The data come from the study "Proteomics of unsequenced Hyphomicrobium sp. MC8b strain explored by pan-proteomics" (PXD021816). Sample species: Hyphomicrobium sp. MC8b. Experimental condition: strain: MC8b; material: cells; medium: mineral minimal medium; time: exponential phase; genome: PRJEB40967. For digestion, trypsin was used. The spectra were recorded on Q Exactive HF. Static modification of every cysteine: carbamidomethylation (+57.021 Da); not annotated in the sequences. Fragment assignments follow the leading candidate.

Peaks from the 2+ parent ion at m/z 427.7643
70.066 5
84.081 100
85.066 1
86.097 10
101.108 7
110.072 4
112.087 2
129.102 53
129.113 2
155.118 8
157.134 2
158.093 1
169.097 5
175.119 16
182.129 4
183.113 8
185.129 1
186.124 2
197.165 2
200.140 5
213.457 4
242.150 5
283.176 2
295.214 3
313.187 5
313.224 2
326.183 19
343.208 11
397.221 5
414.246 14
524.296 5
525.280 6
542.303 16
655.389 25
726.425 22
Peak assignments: 70.066 [imm. P], 84.081 [imm. K-NH3], 86.097 [imm. L/I], 101.108 [a1], 112.087 [imm. R-NH3], 129.113 [imm. R], 157.134 [AL-CO internal], 158.093 [y1-NH3], 169.097 [AP internal], 175.119 [y1], 182.129 [b2-H2O], 183.113 [b2-NH3], 185.129 [AL internal], 200.140 [b2], 242.150 [LQ internal], 295.214 [b3-H2O], 313.187 [ALQ internal], 313.224 [b3], 326.183 [y3-NH3], 343.208 [y3], 397.221 [y4-NH3], 414.246 [y4], 525.280 [y5-NH3], 542.303 [y5], 655.389 [y6], 726.425 [y7]
Potential peptides:
* KALQAPAR: 0.99
Elemental formula: C37H67N13O10
Monoisotopic mass: 853.5134 Da
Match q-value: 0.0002
Precursor neutral mass: 853.514 Da
Order not shown by the fragments: P6-A7